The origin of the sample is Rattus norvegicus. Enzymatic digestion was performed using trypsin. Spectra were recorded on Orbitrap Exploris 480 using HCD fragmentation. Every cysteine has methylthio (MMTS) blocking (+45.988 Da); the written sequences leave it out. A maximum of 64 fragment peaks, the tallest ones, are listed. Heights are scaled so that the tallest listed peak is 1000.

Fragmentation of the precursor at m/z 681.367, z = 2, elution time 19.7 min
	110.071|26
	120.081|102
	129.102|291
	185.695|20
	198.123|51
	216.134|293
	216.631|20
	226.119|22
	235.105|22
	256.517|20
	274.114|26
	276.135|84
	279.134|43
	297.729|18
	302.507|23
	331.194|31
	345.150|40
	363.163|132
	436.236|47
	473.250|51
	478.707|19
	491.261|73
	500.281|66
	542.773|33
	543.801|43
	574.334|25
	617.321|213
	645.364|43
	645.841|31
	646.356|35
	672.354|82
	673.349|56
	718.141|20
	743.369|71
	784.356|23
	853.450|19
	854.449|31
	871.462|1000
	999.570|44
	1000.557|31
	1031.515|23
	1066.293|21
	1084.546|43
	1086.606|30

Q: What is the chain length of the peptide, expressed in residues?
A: Number of residues: 13.

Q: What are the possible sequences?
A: AGFSKPEASRPSK 99%

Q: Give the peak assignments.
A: immonium F 120.081 | y1-H2O 129.102 | y2-H2O 216.134 | int(FS) 235.105 | b3 276.135 | y3 331.194 | b4-H2O 345.150 | b4 363.163 | y8 2+ 436.236 | b5-H2O 473.250 | b5 491.261 | y9 2+ 500.281 | y10 2+ 543.801 | y5 574.334 | y11 2+ 617.321 | y6 645.364 | y12 2+ 645.841 | precursor-H2O 2+ 672.354 | y8-H2O 853.450 | y8-NH3 854.449 | y8 871.462 | y9 999.570 | b10 1031.515 | y10 1086.606